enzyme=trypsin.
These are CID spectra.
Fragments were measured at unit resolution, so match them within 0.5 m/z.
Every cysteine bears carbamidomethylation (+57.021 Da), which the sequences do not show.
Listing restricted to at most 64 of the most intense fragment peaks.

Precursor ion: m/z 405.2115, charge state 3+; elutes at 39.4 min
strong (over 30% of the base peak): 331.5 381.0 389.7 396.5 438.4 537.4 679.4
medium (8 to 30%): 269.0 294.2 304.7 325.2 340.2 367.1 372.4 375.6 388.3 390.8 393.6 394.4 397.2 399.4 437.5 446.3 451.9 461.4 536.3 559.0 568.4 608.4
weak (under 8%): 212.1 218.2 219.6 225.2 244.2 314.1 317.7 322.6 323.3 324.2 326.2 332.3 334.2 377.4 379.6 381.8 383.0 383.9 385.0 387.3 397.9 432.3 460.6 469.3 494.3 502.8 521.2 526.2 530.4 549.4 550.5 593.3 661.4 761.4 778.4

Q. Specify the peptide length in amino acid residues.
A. The peptide has 9 residues.

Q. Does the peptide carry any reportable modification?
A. Yes, this peptide carries oxidation on M8.

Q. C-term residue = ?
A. That is lysine (K).

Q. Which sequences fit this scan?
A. YEEIEKKM[+15.9949]K
Est. probability: 90%

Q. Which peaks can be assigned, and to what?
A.
* 294.2 = y2
* 340.2 = y5++
* 396.5 = b6++ or y6++
* 399.4 = p-H2O+++
* 451.9 = b7-H2O++
* 679.4 = y5